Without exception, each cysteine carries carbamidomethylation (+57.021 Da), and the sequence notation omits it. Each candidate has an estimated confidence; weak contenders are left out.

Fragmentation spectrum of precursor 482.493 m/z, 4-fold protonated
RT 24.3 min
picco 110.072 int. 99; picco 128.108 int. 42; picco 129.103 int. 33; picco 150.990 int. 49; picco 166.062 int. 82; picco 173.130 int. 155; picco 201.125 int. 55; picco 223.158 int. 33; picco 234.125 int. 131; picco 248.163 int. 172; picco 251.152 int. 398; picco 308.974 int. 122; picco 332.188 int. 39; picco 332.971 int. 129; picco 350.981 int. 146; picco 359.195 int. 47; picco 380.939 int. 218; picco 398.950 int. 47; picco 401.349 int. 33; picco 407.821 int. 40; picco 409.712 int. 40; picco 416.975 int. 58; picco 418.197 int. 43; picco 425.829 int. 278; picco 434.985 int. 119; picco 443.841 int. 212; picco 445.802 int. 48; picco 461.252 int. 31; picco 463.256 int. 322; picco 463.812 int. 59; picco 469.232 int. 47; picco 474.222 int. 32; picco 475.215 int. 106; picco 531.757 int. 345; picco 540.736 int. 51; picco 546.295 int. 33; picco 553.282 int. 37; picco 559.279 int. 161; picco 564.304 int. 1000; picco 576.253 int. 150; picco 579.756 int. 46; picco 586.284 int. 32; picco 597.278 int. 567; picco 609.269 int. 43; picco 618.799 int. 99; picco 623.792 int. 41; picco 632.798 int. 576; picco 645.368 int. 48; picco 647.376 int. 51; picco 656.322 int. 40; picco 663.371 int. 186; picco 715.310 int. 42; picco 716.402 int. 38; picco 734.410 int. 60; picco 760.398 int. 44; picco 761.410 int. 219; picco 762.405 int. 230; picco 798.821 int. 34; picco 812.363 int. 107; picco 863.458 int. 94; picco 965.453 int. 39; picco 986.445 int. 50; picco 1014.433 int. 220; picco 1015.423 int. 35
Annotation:
| m/z | ion |
|---|---|
| 248.16 | y2 |
| 463.26 | y4 |
| 564.30 | y5 |
| 663.37 | y6 |
| 332.19 | y6^2 |
| 734.41 | y7 |
| 251.15 | b2 |
| 609.27 | b5 |
| 965.45 | b8 |
| 531.76 | b9^2 |
| 597.28 | b10^2 |
| 632.80 | b11^2 |
| 129.10 | y1-H2O |
| 359.20 | y3-NH3 |
| 546.30 | y5-H2O |
| 645.37 | y6-H2O |
| 716.40 | y7-H2O |
| 474.22 | b8-H2O^2 |
| 623.79 | b11-H2O^2 |
| 223.16 | a2 |
| 173.13 | int VT-CO |
| 201.13 | int VT |
| 418.20 | int TSQT |
| 110.07 | imm H |
Possible sequences:
  LHNEDAREPMAVTSQTK | high
Mods: none
Chemical formula: C79H131N25O29S
Theoretical neutral mass: 1925.9265 Da
Protein's organism: Homo sapiens
Observed mass: 1925.943 Da
Stretches of unproven order: L1-H2, N3-D5, A6-E8, S14-Q15, T16-K17

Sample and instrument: Source organism: Homo sapiens. The sample was digested using trypsin. The data were collected using HCD fragmentation.